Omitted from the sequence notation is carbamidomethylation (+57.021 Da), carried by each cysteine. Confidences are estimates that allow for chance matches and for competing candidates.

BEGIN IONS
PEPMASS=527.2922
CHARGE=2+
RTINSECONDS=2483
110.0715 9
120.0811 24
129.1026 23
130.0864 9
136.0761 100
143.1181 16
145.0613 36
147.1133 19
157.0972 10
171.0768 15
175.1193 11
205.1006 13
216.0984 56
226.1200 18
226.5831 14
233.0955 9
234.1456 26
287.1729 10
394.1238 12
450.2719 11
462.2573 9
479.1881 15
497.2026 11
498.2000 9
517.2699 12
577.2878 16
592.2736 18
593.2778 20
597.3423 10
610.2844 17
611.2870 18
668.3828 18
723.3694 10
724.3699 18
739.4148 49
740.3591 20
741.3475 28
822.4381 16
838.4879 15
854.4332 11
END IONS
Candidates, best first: {"SGAVAAFGFVK": "confident"}
Elemental formula: C50H76N12O13; Calculated monoisotopic mass: 1052.5655 Da; Mass error: +4.1 ppm; Matched intensity: 34%; Bonds covered: 7 of 10; Residues whose order the peaks leave open: S1-G2, G8-V10
Annotated peaks: b3 = 216.10, y7 = 739.41, b2 = 145.06, F immonium = 120.08, y1-H2O = 129.10, y1 = 147.11, y6 = 668.38, y8 = 838.49, y4 = 450.27, y5 = 597.34, y1-NH3 = 130.09

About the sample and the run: Taxon: Arabidopsis thaliana. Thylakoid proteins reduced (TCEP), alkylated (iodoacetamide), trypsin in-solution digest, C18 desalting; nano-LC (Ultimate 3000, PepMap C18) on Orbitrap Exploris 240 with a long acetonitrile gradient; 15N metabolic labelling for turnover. Recorded for this sample: strain: Col-0; genotype: wild type; treatment: 15N metabolic labelling. Enzyme used for proteolysis: trypsin. Instrument used: Orbitrap Exploris 240. Fragmentation used: HCD.